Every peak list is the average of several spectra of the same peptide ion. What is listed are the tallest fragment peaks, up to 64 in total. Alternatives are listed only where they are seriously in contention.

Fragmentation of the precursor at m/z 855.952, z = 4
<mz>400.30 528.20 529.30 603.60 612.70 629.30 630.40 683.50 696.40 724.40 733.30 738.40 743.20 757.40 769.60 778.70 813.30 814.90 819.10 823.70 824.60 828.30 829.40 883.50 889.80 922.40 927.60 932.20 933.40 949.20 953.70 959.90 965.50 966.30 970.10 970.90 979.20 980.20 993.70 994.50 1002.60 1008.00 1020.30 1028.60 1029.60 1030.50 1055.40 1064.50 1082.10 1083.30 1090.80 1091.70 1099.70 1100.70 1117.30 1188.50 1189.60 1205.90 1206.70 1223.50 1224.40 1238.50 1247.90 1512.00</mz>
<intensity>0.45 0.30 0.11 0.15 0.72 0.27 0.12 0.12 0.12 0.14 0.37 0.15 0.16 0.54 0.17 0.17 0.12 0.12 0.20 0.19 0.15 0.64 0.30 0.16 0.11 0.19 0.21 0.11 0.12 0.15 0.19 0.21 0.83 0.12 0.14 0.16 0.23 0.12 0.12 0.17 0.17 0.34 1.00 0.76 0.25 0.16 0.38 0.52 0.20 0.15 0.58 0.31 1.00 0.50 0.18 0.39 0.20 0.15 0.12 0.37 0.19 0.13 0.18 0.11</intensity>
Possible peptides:
1) FEVGTKPVTQTPQAAVTSNVAAPAQVAQTQPQR (99%)
Calculated mass: 3419.7797 Da
Intensity explained: 51%
Cleavages seen: 14 of 32
From protein: Chromosomal replication initiator protein DnaA (dnaA, P03004)
Location: 76-108
Order not fixed by the main ion series: F1-T11, P12-A15, V16-S18, P23-A24, P31-R33
Assigned peaks: 400.30 -> y3, 528.20 -> y4, 629.30 -> y5, 757.40 -> y6, 828.30 -> y7, 927.60 -> y8, 1055.40 -> y9, 1223.50 -> y11, 683.50 -> y13++, 933.40 -> y18++, 1117.30 -> y22++, 1188.50 -> b11, 778.70 -> b15++, 922.40 -> b18++, 979.20 -> b19++, 1028.60 -> b20++, 1064.50 -> b21++, 1099.70 -> b22++, 1247.90 -> b25++, 819.10 -> b16-H2O++, 970.10 -> b19-H2O++, 1090.80 -> b22-H2O++, 529.30 -> y4 iso1, 630.40 -> y5 iso1, 829.40 -> y7 iso1, 1189.60 -> b11 iso1, 1224.40 -> y11 iso1

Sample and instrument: Sampled organism(s): Escherichia coli. Ion dissociation was performed by CID. Fragment tolerance: 0.5 m/z.